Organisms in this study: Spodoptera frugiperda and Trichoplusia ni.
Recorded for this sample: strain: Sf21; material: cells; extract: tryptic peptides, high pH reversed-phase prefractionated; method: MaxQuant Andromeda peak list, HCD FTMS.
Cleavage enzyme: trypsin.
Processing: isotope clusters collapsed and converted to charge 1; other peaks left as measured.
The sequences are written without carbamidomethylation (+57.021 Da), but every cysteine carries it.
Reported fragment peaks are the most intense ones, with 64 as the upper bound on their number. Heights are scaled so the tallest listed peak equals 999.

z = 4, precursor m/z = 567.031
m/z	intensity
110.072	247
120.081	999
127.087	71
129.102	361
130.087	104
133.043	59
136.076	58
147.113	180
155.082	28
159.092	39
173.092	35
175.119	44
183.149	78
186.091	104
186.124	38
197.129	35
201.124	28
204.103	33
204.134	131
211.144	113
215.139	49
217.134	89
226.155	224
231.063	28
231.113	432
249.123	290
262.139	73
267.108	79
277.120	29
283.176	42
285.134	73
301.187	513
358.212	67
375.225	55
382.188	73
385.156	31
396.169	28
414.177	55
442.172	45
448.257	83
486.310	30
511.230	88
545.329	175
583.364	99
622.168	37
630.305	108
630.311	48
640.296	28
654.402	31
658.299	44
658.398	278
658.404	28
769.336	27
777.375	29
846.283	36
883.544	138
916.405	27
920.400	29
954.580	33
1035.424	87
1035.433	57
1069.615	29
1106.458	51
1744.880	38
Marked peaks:
147.113 → y1 +K
204.134 → y2 +G
301.187 → y3 +P
448.257 → y4 +F
658.398 → y6 +PL
883.544 → y8 +PK
954.580 → y9 +A
1069.615 → y10 +D
1744.880 → y15
277.120 → b2 +EF
658.299 → b5 +PFH
129.102 → y1-H2O
130.087 → y1-NH3
186.124 → y2-H2O
283.176 → y3-H2O
640.296 → b5-H2O
769.336 → b6-H2O
916.405 → b7-H2O
249.123 → a2
630.305 → a5
127.087 → internal PG-CO
155.082 → internal PG
183.149 → internal PL-CO
211.144 → internal PL
226.155 → internal PK
231.063 → internal DD
267.108 → internal HE
285.134 → internal FH
358.212 → internal PLF
382.188 → internal PFH
396.169 → internal FHE-H2O
414.177 → internal FHE
486.310 → internal KPLF
511.230 → internal PFHE
583.364 → internal PKPLF
110.072 → Imm-H
120.081 → Imm-F
Proposed sequence: EFPFHEFFDDAPKPLFPGK - 99%
Modified residues: none | Share of listed intensity explained: 73% | Bonds covered: 11 of 18 | Order taken from the database: E1-F2, P3-F4, E6-D9, P12-K13, P14-L15